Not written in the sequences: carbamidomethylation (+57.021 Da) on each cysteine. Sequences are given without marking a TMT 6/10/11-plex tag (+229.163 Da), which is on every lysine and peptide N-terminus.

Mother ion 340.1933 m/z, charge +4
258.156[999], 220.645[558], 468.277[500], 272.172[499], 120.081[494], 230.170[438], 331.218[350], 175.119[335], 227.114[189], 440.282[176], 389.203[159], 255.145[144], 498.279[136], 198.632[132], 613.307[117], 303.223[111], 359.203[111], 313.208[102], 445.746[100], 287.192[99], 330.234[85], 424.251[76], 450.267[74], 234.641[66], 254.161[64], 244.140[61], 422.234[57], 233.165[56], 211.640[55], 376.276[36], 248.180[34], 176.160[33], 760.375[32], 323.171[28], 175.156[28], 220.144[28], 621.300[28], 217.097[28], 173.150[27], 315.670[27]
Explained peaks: 175.119 is y1, 272.172 is y2, 258.156 is y4(2+), 315.670 is y5(2+), 389.203 is y6(2+), 445.746 is y7(2+), 331.218 is b1, 468.277 is b2, 234.641 is b2(2+), 422.234 is b5(2+), 254.161 is y2-18, 255.145 is y2-17, 498.279 is y4-17, 613.307 is y5-17, 760.375 is y6-17, 450.267 is b2-18, 303.223 is a1, 440.282 is a2, 244.140 is internal-SR, 120.081 is F immonium, 230.170 is cleaved tag
Top candidate: THLFDSRPR
Conf.: 99%
Next best: none
Mass error: -1.8 ppm | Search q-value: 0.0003 | Residues whose order the peaks leave open: S6-R7

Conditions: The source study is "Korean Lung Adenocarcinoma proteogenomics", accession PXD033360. Sample species: Homo sapiens. The sample: material: lung tissue; clinical group: never-smoker lung adenocarcinoma without EGFR or ALK alteration; extract: tryptic peptides, high-pH reversed-phase fraction, global proteome; fraction: 12. The digestion used trypsin. Data were collected with HCD fragmentation on Q Exactive.